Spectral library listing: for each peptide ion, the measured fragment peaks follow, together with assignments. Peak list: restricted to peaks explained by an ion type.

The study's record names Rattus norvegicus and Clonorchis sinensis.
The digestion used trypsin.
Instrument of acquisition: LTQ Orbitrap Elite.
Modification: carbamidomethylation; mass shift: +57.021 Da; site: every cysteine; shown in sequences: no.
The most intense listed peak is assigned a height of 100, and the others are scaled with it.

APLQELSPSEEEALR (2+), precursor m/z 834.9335
101.071/16.5 (imm. Q)
102.056/8.4 (imm. E)
112.088/9.0 (imm. R-NH3)
141.103/39.2 (a2)
158.093/12.4 (y1-NH3)
169.098/51.2 (b2)
175.120/100.0 (y1)
264.171/12.0 (b3-H2O)
271.179/19.0 (y2-NH3)
282.183/12.7 (b3)
288.205/11.5 (y2)
330.133/37.5 (EEA internal)
339.204/17.1 (PLQ internal)
359.242/9.3 (y3)
410.240/8.0 (b4)
488.284/9.5 (y4)
617.328/22.7 (y5)
930.458/25.5 (y8)
1017.492/20.1 (y9)
1130.577/18.3 (y10)
1259.622/9.7 (y11)
Reliability: 99%